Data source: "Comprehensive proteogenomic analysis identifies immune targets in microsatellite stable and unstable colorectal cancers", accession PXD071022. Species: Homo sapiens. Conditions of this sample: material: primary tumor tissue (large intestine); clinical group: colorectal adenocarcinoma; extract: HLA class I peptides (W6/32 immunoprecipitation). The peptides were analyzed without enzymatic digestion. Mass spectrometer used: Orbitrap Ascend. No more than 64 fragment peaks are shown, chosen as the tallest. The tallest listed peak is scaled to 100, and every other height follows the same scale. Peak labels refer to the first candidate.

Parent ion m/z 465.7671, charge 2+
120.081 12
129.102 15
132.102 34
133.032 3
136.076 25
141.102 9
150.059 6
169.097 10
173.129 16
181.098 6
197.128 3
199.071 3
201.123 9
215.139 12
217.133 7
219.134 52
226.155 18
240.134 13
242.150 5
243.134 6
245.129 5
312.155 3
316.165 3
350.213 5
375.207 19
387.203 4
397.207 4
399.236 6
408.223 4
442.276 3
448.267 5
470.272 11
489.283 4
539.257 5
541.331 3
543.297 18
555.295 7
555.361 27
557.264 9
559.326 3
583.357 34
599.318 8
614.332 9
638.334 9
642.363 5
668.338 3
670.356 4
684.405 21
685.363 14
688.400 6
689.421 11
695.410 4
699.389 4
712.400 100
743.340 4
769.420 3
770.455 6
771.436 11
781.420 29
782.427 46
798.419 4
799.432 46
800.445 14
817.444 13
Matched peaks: {"132.10": "y1 +L", "219.13": "y2 +S", "688.40": "y6", "817.44": "y7 +E", "243.13": "b2 +LE", "399.24": "b3 +R", "470.27": "b4 +A", "583.36": "b5 +I", "712.40": "b6 +E", "799.43": "b7 +S", "201.12": "y2-18", "781.42": "b7-18", "215.14": "a2", "442.28": "a4", "555.36": "a5", "684.41": "a6", "771.44": "a7"}
Best candidate: LERAIESL - confident, 99%
Precursor error: +1.6 ppm
Intensity explained: 51%
Bond coverage: 7 of 7
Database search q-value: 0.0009
Protein: Sterol regulatory element-binding protein 2 (SREBF2, Q12772)
Organism: Homo sapiens
Probably co-isolated: FPAAPAPKM [z=2] - y1 150.06, b2 245.13, b3 316.17, y3 375.21, b4 387.20, y5 543.30, b6 555.30, y6 614.33, y8 782.43